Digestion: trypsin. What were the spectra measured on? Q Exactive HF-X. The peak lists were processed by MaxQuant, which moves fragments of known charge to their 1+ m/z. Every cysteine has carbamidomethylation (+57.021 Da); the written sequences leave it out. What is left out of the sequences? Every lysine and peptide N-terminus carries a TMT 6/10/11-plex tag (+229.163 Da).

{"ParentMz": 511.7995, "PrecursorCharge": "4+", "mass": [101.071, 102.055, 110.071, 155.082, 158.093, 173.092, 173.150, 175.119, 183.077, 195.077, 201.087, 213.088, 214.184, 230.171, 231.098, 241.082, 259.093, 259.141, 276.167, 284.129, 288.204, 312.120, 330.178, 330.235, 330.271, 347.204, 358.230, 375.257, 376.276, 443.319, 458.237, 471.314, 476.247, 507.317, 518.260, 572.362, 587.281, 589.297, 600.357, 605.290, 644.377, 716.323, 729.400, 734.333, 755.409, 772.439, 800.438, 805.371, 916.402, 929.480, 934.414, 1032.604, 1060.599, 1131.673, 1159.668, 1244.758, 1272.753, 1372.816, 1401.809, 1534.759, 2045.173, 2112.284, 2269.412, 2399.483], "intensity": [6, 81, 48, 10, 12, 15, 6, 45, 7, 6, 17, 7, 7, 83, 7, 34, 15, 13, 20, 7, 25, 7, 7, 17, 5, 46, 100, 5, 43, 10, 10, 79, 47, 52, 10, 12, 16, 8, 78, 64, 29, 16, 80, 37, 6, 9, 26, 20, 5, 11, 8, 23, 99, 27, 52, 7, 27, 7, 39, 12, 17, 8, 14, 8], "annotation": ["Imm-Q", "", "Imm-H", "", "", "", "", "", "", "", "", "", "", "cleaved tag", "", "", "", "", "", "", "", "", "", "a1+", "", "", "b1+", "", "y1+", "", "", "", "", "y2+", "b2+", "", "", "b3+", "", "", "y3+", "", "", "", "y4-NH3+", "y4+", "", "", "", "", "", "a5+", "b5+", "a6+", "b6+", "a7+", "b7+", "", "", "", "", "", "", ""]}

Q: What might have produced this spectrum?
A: QCANKVLQHMK
How sure: almost certain